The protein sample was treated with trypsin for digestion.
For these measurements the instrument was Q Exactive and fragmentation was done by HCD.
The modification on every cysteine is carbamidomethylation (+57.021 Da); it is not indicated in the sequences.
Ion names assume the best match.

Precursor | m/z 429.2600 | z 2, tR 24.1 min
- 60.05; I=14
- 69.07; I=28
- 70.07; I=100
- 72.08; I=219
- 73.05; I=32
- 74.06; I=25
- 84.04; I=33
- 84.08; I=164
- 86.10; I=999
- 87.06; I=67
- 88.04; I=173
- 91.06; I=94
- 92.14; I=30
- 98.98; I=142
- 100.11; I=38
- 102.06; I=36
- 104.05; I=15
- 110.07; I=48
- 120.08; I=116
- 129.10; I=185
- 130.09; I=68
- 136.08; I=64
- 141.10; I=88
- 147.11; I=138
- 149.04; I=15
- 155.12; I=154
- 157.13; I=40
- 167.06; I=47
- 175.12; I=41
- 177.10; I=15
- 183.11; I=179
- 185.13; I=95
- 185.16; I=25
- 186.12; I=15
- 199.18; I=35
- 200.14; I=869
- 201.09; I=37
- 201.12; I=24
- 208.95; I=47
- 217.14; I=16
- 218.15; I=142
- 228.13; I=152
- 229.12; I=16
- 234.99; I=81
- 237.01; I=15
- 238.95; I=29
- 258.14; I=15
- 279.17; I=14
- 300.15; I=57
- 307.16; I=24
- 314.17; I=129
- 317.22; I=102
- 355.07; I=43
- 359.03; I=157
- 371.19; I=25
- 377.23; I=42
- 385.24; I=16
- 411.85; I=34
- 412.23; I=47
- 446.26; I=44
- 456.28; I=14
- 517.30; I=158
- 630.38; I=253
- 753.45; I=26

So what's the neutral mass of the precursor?
856.505 Da. Working: subtract the proton mass 1.00728 from the m/z, then multiply by 2.

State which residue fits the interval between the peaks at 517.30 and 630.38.
The separation is 113.08, consistent with leucine or isoleucine (L/I) at residue mass 113.08.

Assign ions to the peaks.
{"y(1)": 147.11, "y(2)": 218.15, "y(3)": 317.22, "y(4)": 446.26, "y(5)": 517.30, "y(6)": 630.38, "b(2)": 228.13, "y(1)-H2O": 129.10, "y(1)-NH3": 130.09, "y(2)-NH3": 201.12, "a(1)": 87.06, "a(2)": 200.14, "int LA-CO": 157.13, "int LA": 185.13, "int AE": 201.09, "int EV": 229.12, "int AEV": 300.15, "int LAE": 314.17, "int AEVA": 371.19, "immonium V": 72.08, "immonium E-H2O": 84.04, "immonium K-NH3": 84.08, "immonium L/I": 86.10, "immonium E": 102.06}

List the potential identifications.
NILAEVAK (confidence 99%)

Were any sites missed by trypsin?
None.

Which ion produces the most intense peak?
The peak at m/z 86.10 is the ion immonium L/I, which here means the immonium ion of leucine or isoleucine.

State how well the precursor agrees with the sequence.
Using the theoretical m/z of 429.2582, one obtains an error of +4.2 ppm.